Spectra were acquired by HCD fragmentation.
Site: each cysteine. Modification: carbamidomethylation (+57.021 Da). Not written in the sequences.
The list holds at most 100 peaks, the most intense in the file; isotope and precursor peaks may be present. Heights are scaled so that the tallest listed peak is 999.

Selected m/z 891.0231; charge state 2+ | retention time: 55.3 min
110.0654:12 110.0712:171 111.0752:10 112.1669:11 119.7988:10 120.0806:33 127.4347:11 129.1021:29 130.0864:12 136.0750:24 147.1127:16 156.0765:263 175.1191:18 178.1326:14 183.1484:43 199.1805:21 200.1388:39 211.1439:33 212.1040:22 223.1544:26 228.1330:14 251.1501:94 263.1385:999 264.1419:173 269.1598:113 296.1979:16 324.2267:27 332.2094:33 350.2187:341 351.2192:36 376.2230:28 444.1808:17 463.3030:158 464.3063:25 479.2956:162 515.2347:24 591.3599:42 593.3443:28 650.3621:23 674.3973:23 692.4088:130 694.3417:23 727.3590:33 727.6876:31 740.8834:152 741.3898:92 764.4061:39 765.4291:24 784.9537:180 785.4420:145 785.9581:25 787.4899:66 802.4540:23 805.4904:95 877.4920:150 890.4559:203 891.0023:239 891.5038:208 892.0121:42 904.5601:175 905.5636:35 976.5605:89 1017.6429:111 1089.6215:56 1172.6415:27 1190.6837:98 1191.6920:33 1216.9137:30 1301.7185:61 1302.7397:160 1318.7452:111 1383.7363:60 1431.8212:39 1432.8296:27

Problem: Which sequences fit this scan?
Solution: LVHLQTLVLNGNPLLH
Estimated confidence: very strong

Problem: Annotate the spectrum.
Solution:
156.0765,y1+
269.1598,y2+
479.2956,y4+
593.3443,y5+
650.3621,y6+
764.4061,y7+
877.4920,y8+
976.5605,y9+
1190.6837,y11+
1318.7452,y12+
1431.8212,y13+
784.9537,y14++
350.2187,b3+
463.3030,b4+
591.3599,b5+
692.4088,b6+
805.4904,b7+
904.5601,b8+
1017.6429,b9+
1302.7397,b12+
251.1501,y2-H2O+
1301.7185,y12-NH3+
332.2094,b3-H2O+
674.3973,b6-H2O+
787.4899,b7-H2O+
183.1484,int. PL-CO
200.1388,int. LN-CO
211.1439,int. PL
212.1040,int. NP
228.1330,int. LN
324.2267,int. PLL
110.0712,immonium H
111.0752,immonium H M+1
351.2192,b3+ M+1
464.3063,b4+ M+1
905.5636,b8+ M+1
1191.6920,y11+ M+1
1432.8296,y13+ M+1

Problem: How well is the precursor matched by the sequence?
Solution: Since the calculated m/z is 891.0252, the error works out to -2.4 ppm.